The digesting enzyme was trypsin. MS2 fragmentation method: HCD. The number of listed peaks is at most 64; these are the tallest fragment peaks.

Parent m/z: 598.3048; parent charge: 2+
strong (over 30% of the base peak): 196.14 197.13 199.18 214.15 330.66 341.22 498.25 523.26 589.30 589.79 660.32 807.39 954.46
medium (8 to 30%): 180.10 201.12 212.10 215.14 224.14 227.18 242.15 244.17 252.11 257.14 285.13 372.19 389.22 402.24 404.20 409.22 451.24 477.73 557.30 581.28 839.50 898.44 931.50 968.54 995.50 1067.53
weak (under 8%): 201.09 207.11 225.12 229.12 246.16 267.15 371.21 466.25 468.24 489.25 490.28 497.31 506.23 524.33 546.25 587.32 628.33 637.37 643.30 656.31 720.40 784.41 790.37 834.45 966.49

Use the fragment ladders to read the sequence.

Precursor neutral mass is 1194.595 Da (m/z 598.3048, charge state 2+).

Here is the y series, read from the C-terminus and starting from water plus a proton (19.018):
y2 246.16: +227.14 = tentatively A + R, or L/I + N, or Q + V, order unknown
y3 409.22: +163.06 = Y
y4 523.26: +114.04 = N
y5 660.32: +137.06 = H
y6 807.39: +147.07 = F
y7 954.46: +147.07 = F
y8 1067.53: +113.07 = L/I
Interval from the last y ion to the full peptide (MH+): 128.07 = Q

b ladder, starting at 1.007 for a proton, read from the N-terminus:
b2 242.15: +241.14 = tentatively L/I + Q, order unknown
b3 389.22: +147.07 = F

Putting the steps together: QLFFHNY[gap 227.14]. This is not a full sequence. Any L could be I.

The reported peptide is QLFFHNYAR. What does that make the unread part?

227.14: AR, 227.138 by calculation
Calculated mass 1194.593 Da; observed 1194.595 Da.

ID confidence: firm, 99%
What each peak is: 214.15 = a2 | 224.14 = b2-H2O | 225.12 = b2-NH3 | 242.15 = b2 | 246.16 = y2 | 252.11 = int(HN) | 257.14 = int(FH-CO) | 285.13 = int(FH) | 330.66 = y5(2+) | 371.21 = b3-H2O | 372.19 = b3-NH3 | 389.22 = b3 | 404.20 = y6(2+) | 409.22 = y3 | 477.73 = y7(2+) | 506.23 = y4-NH3 | 523.26 = y4 | 546.25 = int(FFHN) | 589.30 = p-H2O(2+) | 589.79 = p-NH3(2+) | 643.30 = y5-NH3 | 656.31 = b5-NH3 | 660.32 = y5 | 790.37 = y6-NH3 | 807.39 = y6 | 954.46 = y7 | 1067.53 = y8
Probably mixed in: ILEGSVVGVPPK/2 at m/z 597.86, with 227.18 = b2 | 244.17 = y2 | 341.22 = y3 | 497.31 = y5 | 839.50 = y9 | 968.54 = y10